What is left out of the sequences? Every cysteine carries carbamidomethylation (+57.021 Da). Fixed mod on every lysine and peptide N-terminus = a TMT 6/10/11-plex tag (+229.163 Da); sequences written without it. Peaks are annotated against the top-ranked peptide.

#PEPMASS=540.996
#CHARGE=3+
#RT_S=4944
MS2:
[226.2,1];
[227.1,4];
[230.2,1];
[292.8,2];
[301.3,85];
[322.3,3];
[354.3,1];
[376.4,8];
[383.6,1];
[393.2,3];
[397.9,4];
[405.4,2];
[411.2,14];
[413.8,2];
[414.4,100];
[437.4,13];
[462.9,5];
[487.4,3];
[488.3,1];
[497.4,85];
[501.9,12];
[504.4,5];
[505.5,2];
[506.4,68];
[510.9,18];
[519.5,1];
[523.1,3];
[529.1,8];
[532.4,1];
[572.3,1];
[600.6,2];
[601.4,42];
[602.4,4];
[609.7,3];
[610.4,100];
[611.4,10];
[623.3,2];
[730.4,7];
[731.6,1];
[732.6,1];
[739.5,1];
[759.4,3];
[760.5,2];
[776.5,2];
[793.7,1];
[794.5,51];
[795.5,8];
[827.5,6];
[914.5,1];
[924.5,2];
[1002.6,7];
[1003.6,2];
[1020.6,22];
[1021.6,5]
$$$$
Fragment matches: 376.4 [y1], 504.4 [y2], 601.4 [y3], 301.3 [y3 2+], 730.4 [y4], 827.5 [y5], 414.4 [y5 2+], 914.5 [y6], 506.4 [y7 2+], 610.4 [b4], 794.5 [b6], 397.9 [b6 2+], 1020.6 [b8], 510.9 [b8 2+], 487.4 [y2-NH3], 497.4 [y7-H2O 2+], 437.4 [b7-H2O 2+], 1002.6 [b8-H2O], 501.9 [b8-H2O 2+], 505.5 [y2 iso1], 602.4 [y3 iso1], 611.4 [b4 iso1], 731.6 [y4 iso1], 795.5 [b6 iso1], 1003.6 [b8-H2O iso1], 1021.6 [b8 iso1]
Best candidate: LAPVPSPEPQK 0.99
Modified residues: only the fixed ones; Chemical formula: C69[13C]8H127N15[15N]2O20; Explained intensity: 90%; Backbone bonds with an ion: 7 of 10; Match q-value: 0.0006; From protein: Chromosome alignment-maintaining phosphoprotein 1 (CHAMP1, Q96JM3); Residues: 199-209; Observed mass: 1619.966 Da; Order not shown by the fragments: L1-V4

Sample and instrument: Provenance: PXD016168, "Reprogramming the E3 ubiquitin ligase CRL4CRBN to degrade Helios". The sample was sourced from Homo sapiens. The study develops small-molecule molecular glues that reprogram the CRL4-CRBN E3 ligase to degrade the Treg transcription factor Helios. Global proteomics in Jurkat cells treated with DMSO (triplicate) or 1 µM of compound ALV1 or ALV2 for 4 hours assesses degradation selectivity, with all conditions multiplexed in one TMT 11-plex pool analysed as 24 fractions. The sample: run type: fraction series; strain: Jurkat; material: cells; health: T-cell acute lymphoblastic leukemia cell line; time: 4 hours; tmt channels: vehicle (DMSO) x3, ALV1 1 µM, ALV2 1 µM; fraction: 7. The digestion used trypsin. Instrument: Orbitrap Fusion Lumos; fragmentation: CID. Fragments were measured at unit resolution, so match them within 0.5 m/z.